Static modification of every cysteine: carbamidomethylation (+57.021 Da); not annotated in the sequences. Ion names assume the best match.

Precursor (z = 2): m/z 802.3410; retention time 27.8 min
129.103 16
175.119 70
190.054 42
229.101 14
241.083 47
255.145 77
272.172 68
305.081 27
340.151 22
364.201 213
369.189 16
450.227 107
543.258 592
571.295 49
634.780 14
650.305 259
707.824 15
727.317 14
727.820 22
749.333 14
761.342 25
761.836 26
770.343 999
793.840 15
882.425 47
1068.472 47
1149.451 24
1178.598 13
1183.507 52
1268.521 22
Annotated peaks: 175.119 [y1], 272.172 [y2], 571.295 [y5], 450.227 [y8 2+], 543.258 [y10 2+], 650.305 [y12 2+], 707.824 [y13 2+], 190.054 [b1], 305.081 [b2], 255.145 [y2-NH3], 369.189 [y3-NH3], 882.425 [y8-NH3], 1183.507 [y11-NH3], 241.083 [b2-CH4SO], 340.151 [b3-CH4SO], 1268.521 [b12-CH4SO], 770.343 [parent-CH4SO 2+]
Call: [Acetyl]-M[Oxidation]DVDGEGDRGQNPR
Conf.: very strong
Other possibilities: none found
PTMs: acetylation on the N-terminus and oxidation on M1; Formula: C61H98N22O27S; Intensity explained: 85%; Cleavages seen: 7 of 13; Protein match: Probable sphingolipid transporter spinster homolog 2 (At5g64500, Q9FLG8); Organism: Arabidopsis thaliana; Neutral mass: 1602.667 Da

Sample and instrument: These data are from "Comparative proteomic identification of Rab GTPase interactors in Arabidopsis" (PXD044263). This one is from Arabidopsis thaliana. Recorded for this sample: strain: Col-0; material: roots; treatment: naphthyl acetic acid; dose: 5 µM; time: 3 days after treatment (17 days growth); medium: 0.3x Murashige and Skoog, 1% sucrose, liquid; extract: anti-GFP co-immunoprecipitation of crosslinked microsomes. Cleavage enzyme: trypsin. MS used: Q Exactive.